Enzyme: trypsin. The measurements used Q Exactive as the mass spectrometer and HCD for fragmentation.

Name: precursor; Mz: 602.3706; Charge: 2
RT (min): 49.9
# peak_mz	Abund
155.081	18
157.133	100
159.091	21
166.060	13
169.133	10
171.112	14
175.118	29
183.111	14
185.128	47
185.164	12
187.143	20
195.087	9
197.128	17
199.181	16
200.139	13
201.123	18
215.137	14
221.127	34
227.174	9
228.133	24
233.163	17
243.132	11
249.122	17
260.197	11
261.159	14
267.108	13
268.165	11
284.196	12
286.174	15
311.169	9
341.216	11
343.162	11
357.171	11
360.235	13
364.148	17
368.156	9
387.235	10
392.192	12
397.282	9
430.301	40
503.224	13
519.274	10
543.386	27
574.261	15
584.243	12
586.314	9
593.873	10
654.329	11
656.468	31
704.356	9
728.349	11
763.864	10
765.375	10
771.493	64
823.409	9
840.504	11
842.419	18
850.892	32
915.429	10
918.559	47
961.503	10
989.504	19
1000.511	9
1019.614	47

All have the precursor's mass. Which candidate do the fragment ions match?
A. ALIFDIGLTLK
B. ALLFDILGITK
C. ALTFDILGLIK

(C)
In terms of matched b and y ions, the counts are 3 for A, 2 for B and 9 for C.

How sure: 0.99
Explained peaks: 157.133 a2; 185.128 b2; 260.197 y2; 268.165 b3-18; 284.196 internal ILG; 286.174 b3; 364.148 internal TFD; 397.282 internal ILGL; 430.301 y4; 543.386 y5; 656.468 y6; 771.493 y7; 918.559 y8; 1019.614 y9